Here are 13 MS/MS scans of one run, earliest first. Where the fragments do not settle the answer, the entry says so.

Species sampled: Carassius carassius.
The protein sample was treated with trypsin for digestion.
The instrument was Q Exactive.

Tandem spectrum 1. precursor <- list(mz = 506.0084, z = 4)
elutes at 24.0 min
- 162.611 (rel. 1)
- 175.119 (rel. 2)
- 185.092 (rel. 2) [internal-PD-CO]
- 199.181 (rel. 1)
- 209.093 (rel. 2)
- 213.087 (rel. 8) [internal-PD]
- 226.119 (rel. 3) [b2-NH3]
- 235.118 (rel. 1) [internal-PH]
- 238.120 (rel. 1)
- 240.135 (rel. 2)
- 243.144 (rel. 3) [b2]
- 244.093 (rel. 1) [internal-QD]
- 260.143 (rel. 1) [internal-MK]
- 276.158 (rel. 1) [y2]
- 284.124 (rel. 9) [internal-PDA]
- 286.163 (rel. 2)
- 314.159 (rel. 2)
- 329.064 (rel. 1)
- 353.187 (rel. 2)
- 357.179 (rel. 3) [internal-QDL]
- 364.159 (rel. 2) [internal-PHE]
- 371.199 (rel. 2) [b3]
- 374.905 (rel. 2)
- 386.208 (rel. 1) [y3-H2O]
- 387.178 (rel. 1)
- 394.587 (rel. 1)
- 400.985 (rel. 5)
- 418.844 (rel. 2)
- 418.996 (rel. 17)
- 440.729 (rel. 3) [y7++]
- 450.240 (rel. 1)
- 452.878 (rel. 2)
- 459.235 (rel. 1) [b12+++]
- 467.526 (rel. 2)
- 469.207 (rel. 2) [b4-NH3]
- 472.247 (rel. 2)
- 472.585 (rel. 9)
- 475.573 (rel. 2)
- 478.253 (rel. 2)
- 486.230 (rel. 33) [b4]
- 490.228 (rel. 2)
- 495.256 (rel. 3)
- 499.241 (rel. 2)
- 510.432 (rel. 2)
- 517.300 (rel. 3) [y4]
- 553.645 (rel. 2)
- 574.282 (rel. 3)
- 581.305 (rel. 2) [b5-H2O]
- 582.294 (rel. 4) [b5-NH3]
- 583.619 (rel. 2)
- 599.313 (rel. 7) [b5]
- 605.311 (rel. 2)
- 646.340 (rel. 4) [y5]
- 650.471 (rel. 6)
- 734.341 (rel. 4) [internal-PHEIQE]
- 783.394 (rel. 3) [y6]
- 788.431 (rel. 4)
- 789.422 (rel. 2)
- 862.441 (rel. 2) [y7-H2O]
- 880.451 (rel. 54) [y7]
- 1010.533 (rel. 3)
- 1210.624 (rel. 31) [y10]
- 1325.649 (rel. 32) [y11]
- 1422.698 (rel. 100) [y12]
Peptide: NKQDLPDAMKPHEIQEK - very high, 99%
Formula: C86H141N25O29S
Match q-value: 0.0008

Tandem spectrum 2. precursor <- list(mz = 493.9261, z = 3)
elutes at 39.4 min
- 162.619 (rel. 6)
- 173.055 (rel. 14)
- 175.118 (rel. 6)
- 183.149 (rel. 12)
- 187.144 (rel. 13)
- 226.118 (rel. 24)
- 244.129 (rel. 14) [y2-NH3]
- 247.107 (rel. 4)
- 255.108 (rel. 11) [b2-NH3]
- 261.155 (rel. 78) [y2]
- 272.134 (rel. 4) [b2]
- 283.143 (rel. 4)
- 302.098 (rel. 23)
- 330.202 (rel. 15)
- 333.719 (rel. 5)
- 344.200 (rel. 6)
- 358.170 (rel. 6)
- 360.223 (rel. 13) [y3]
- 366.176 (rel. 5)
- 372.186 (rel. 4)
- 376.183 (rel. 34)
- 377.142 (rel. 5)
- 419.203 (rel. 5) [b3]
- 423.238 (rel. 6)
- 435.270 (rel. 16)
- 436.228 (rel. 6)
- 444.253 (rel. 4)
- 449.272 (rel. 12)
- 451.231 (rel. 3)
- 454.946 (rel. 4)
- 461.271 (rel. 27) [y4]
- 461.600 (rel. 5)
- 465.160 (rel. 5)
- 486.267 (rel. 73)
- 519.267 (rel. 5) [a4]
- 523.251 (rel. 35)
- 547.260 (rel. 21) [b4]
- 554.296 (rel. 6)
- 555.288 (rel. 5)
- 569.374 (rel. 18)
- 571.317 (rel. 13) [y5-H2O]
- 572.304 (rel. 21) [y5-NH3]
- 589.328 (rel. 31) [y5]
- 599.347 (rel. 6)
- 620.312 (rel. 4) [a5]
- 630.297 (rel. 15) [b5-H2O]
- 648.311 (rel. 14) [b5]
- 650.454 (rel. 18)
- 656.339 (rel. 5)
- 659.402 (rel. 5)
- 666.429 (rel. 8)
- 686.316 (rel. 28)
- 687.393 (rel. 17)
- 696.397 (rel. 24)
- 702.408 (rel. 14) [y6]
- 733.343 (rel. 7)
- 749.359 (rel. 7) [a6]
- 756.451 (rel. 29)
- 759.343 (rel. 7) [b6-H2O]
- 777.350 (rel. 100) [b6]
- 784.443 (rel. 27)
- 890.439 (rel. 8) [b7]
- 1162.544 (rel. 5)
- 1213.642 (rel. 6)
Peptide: DRFQTEIQTVNK with an M+1 precursor - very high, 99%
Formula: C63H103N19O22
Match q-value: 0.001

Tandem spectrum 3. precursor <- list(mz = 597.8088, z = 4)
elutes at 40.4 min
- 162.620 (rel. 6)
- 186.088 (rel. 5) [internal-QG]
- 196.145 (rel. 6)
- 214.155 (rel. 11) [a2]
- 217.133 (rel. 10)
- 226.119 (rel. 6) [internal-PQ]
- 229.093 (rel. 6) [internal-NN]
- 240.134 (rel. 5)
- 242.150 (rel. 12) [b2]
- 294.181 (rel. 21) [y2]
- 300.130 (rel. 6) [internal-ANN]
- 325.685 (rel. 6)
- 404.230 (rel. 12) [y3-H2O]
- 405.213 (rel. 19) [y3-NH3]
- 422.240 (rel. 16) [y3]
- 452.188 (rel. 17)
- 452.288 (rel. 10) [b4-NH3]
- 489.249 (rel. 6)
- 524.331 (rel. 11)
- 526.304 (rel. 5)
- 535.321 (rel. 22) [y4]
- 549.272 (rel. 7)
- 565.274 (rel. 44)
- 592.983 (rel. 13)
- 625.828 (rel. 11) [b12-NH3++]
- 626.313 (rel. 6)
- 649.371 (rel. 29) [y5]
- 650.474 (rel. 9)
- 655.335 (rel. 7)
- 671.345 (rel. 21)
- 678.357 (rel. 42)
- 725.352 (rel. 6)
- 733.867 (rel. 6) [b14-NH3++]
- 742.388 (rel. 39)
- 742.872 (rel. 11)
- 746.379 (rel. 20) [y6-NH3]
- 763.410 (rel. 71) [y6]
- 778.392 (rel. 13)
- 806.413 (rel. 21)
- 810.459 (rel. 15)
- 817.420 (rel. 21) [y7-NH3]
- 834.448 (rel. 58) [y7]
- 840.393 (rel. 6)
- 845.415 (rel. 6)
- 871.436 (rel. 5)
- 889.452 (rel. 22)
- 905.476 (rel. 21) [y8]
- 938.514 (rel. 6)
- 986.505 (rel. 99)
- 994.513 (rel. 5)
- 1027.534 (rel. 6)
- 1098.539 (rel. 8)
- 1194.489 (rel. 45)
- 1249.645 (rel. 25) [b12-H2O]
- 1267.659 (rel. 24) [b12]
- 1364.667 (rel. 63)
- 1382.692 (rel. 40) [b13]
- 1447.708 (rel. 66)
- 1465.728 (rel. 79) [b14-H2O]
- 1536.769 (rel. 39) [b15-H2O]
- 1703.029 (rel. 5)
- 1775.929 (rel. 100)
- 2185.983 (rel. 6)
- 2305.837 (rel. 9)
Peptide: QLKVEKPQGSGDDTAANNIQFK - high, 90%
Formula: C102H166N30O36
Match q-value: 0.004

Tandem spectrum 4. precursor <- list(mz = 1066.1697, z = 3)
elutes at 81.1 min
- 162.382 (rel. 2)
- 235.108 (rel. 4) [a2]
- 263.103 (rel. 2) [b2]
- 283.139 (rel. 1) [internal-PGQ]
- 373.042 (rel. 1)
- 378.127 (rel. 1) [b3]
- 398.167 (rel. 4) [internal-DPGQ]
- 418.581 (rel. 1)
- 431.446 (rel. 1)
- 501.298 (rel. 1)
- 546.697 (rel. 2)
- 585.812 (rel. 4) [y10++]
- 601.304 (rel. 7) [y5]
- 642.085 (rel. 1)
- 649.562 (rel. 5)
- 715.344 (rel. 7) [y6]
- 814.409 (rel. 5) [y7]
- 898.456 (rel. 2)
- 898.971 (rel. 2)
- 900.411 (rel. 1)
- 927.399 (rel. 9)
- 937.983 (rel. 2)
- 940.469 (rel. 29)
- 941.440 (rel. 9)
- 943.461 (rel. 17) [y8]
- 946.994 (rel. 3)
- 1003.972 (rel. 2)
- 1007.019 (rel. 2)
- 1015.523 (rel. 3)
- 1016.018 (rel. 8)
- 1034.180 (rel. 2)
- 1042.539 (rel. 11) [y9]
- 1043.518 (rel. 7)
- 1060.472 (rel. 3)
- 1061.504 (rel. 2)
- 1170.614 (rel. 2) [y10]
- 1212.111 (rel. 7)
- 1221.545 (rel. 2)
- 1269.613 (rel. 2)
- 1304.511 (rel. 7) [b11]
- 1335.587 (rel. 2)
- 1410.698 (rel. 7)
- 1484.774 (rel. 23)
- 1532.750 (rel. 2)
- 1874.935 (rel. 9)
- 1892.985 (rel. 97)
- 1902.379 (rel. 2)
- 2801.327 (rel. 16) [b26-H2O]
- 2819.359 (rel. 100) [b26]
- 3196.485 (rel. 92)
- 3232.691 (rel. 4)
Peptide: DFDPGQDTYQHPPADGLGLKVEVNPQSNR with an M+2 precursor - low, 55% / DFDPGQDTYQ[Deamidated]HPPADGLGLKVEVNPQSNR with an M+1 precursor - very low, 15% / DFDPGQ[Deamidated]DTYQHPPADGLGLKVEVNPQSNR with an M+1 precursor - very low, 10% / DFDPGQDTYQHPPADGTGLRVDVNPQSNR - very low, 10%

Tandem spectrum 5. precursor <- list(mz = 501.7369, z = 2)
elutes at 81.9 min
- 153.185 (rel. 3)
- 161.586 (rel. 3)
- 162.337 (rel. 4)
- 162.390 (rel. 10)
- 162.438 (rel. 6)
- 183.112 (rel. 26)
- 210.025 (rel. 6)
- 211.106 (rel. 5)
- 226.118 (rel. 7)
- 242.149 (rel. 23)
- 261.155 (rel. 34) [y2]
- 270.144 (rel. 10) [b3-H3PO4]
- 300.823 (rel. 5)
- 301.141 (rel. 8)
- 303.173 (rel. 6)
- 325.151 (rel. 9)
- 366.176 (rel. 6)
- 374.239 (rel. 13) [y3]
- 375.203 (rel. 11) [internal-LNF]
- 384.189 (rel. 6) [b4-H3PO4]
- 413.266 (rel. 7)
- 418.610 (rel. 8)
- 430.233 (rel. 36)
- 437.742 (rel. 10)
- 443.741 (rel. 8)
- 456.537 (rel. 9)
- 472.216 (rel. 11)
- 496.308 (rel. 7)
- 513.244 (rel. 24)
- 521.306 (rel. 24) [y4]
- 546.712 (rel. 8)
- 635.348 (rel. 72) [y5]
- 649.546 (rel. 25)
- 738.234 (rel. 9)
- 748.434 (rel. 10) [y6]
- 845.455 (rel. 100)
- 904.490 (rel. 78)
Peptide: S[Phospho]SLNFLNK - low, 55% / SS[Phospho]LNFLNK - low, 45%

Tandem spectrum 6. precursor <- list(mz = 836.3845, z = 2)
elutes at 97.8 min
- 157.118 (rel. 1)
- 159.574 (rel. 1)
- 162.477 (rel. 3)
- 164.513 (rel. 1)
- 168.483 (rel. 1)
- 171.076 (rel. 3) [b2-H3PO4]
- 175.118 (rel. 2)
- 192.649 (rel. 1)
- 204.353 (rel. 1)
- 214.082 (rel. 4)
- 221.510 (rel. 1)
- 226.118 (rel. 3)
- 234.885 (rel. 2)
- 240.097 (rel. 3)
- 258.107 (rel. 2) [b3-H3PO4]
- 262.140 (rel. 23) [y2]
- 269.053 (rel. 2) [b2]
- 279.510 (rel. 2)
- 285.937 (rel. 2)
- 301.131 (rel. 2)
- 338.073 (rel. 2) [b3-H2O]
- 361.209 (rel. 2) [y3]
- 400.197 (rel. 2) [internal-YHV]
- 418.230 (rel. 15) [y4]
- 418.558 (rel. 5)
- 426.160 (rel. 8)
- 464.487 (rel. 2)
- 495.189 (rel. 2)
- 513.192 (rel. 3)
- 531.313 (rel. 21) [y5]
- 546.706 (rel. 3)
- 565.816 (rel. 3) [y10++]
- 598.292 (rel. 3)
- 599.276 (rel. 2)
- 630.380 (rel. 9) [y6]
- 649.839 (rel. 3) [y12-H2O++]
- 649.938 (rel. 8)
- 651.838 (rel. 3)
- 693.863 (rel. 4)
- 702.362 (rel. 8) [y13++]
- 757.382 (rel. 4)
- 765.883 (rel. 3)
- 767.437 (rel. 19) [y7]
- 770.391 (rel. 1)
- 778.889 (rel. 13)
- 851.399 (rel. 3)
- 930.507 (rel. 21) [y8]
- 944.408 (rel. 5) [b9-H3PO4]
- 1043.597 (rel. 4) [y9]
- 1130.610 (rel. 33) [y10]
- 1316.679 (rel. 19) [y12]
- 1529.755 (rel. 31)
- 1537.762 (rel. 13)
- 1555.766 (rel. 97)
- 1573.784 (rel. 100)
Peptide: S[Phospho]TSGESLYHVLGVDK - moderate, 75% / ST[Phospho]SGESLYHVLGVDK - very low, 20%

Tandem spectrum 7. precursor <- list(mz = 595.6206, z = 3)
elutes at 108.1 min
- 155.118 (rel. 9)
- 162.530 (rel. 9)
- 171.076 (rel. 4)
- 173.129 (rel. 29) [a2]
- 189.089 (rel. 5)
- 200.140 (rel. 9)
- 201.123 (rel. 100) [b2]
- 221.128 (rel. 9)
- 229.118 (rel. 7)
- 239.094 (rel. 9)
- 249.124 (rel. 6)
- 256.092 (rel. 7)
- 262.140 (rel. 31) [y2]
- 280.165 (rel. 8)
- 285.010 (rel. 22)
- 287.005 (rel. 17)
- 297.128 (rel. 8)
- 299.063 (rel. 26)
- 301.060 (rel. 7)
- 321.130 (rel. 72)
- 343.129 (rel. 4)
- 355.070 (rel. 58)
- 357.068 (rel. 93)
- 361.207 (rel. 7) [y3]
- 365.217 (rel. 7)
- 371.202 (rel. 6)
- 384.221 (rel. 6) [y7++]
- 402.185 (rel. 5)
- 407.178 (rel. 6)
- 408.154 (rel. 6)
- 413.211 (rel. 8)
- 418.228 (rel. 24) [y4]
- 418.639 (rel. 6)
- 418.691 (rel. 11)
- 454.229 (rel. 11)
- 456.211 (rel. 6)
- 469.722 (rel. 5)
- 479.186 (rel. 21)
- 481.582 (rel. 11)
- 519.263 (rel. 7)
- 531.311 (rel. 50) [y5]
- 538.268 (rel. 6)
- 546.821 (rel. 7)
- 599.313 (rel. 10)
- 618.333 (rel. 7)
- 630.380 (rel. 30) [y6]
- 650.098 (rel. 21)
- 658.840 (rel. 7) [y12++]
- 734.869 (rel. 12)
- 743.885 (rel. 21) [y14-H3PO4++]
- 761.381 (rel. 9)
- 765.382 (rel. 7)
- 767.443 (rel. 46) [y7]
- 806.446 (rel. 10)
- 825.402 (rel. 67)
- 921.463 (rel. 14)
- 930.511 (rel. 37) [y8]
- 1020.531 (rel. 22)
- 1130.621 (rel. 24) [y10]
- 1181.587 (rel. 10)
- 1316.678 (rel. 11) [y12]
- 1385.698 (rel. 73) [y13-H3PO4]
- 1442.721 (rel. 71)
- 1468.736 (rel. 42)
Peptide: LSTS[Phospho]GESLYHVLGVDK - low, 55% / LST[Phospho]SGESLYHVLGVDK - low, 40%

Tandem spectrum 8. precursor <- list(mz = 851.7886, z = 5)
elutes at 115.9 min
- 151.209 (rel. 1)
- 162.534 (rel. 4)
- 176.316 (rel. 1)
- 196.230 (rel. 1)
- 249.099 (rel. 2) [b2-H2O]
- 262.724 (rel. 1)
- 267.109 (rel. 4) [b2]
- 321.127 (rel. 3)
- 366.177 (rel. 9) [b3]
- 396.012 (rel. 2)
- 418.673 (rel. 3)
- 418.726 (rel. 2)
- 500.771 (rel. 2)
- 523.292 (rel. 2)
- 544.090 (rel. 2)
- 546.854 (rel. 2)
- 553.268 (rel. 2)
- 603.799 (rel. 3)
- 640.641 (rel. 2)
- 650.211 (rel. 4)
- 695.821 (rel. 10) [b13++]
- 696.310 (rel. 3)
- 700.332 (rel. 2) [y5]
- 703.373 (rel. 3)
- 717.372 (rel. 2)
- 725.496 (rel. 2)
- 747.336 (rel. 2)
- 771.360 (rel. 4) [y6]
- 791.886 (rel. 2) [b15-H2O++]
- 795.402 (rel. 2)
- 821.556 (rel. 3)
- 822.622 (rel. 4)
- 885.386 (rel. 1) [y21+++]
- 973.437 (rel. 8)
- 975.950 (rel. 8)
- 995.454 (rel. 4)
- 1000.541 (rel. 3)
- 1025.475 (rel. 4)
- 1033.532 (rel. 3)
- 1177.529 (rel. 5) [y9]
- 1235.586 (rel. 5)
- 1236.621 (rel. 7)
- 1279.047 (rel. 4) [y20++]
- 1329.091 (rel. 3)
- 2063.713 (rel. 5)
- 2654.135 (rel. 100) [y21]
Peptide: EHVPEDSRPATGNPLPPQIFNEDRYC[Carbamidomethyl]GNYEAFFC[Carbamidomethyl]AR with an M+1 precursor - low, 55%

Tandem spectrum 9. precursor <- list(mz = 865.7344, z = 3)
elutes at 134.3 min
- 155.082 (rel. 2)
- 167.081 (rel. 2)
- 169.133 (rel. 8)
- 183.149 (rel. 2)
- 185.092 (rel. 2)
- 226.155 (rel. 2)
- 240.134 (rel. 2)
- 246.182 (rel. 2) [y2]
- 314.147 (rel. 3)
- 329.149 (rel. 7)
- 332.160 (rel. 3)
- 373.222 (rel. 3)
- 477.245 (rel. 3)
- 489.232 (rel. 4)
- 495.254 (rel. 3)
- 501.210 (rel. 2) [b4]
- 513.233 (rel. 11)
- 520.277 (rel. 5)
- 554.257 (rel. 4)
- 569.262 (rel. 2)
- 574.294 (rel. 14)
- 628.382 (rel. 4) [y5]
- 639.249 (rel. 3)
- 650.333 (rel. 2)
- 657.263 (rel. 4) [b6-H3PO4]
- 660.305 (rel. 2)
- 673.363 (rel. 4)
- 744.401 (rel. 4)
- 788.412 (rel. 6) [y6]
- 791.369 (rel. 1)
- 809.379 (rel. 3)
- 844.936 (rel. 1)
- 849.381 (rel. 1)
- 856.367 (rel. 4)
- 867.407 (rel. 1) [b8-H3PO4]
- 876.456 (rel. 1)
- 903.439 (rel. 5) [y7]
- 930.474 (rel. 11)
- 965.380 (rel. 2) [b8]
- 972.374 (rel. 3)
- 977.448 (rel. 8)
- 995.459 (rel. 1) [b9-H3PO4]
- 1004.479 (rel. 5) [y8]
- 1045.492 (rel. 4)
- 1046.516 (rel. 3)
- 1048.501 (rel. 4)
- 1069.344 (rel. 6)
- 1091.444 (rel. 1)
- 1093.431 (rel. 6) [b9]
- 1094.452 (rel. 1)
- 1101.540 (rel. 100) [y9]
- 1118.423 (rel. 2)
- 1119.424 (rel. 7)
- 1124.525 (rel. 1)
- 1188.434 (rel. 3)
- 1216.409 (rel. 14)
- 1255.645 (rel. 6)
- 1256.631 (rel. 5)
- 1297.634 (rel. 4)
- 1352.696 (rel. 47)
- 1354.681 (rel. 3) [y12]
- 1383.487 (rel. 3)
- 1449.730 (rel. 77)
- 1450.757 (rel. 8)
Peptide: FHDTSS[Phospho]PLQFGPVPTDC[Carbamidomethyl]PWVVK with an M+1 precursor - moderate, 70% / FHDTS[Phospho]SPLQFGPVPTDC[Carbamidomethyl]PWVVK with an M+1 precursor - very low, 25%

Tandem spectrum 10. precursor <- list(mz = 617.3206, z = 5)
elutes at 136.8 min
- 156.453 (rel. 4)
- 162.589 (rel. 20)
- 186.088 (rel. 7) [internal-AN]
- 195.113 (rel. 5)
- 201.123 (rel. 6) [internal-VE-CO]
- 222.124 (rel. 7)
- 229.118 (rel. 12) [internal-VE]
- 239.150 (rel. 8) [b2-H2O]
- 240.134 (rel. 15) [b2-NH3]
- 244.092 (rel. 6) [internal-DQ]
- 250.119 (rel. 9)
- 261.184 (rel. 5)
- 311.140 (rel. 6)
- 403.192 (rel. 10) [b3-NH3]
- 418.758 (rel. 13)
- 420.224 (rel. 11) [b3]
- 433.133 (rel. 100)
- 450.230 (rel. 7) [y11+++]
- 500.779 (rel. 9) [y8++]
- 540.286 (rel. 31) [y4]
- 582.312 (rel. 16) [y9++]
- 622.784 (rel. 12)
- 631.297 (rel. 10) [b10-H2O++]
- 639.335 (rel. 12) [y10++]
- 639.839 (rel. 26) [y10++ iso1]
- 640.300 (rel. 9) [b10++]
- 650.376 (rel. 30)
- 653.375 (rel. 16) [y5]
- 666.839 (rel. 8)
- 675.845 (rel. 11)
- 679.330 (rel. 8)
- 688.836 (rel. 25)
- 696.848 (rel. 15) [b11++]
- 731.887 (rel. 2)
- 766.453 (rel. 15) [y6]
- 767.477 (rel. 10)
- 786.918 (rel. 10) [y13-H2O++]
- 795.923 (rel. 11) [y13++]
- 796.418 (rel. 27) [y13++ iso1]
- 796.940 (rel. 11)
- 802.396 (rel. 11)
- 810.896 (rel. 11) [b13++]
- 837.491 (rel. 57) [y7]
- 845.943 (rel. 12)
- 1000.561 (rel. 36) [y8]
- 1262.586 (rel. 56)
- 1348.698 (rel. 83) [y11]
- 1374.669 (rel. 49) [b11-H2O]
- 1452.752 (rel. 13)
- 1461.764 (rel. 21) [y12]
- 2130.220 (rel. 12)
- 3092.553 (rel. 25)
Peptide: QKYPDKEFDQLVELANYYALLHQQK with an M+1 precursor - very high, 99%
Formula: C142H213N35O42
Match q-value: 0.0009

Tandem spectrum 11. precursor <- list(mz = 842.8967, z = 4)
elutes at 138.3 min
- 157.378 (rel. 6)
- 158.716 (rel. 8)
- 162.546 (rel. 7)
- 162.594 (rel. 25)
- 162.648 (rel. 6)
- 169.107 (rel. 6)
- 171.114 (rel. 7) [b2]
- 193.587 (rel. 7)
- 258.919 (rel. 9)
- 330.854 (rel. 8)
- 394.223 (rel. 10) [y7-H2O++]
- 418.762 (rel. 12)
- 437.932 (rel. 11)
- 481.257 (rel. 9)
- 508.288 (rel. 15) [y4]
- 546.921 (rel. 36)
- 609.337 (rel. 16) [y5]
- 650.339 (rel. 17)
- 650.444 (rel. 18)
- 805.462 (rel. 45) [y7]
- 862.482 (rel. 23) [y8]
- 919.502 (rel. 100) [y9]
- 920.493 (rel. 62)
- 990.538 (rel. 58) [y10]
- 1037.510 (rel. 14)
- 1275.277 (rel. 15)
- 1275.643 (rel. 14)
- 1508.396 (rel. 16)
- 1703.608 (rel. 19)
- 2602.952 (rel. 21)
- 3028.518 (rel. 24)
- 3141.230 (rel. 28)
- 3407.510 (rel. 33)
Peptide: GILNN[Deamidated]GHSFQVDFTDDNNSSTLAGGPVTGIYR with an M+1 precursor - very low, 35% / GILNNGHSFQVDFTDDNN[Deamidated]SSTLAGGPVTGIYR with an M+1 precursor - very low, 5% / GILNNGHSFQVDFTDDN[Deamidated]NSSTLAGGPVTGIYR with an M+1 precursor - very low, 5% / GILN[Deamidated]NGHSFQVDFTDDNNSSTLAGGPVTGIYR with an M+1 precursor - very low, 5%

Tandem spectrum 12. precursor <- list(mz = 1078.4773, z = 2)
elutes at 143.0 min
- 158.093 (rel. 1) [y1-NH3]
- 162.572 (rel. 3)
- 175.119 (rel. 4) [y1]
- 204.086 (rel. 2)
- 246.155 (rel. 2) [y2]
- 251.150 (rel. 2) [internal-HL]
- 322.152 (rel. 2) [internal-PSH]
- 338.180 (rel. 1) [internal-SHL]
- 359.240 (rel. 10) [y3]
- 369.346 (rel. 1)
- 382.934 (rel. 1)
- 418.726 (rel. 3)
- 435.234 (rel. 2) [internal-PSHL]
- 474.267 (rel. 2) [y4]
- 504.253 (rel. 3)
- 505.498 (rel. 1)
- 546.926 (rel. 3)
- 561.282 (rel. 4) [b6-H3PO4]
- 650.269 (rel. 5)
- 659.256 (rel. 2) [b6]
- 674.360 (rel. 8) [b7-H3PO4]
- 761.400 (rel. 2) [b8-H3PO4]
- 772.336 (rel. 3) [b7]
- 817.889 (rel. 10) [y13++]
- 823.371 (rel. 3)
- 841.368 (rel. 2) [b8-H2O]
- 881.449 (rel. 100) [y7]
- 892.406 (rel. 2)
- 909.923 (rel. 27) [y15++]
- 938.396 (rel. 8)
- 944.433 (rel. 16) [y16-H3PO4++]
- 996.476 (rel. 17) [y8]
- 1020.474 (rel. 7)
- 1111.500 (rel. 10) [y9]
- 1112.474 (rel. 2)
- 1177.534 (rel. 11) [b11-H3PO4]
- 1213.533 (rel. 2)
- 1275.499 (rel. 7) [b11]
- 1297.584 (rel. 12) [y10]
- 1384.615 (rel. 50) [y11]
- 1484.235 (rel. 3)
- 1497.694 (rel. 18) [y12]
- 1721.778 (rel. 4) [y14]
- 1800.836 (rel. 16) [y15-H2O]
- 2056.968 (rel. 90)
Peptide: LGS[Phospho]PSHLSWDDPFYDIAR - very high, 98%
Formula: C95H135N24O32P
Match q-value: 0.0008

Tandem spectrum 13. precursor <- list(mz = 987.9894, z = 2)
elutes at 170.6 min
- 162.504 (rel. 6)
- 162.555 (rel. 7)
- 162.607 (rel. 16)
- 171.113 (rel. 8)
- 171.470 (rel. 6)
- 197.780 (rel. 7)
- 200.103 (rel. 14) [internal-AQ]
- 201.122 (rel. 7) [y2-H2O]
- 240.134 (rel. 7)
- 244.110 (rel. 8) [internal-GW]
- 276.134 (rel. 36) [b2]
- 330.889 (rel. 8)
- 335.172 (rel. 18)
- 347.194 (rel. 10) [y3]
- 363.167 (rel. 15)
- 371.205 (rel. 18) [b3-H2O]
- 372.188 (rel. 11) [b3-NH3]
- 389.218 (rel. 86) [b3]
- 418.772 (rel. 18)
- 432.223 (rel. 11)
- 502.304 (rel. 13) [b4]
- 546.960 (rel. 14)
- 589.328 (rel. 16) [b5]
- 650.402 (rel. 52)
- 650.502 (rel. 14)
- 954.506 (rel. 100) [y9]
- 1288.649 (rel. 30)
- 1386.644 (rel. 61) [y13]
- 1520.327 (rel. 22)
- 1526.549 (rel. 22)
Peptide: QFLISPPAS[Phospho]PPVGWAQSL - high, 90%
Formula: C90H136N21O27P
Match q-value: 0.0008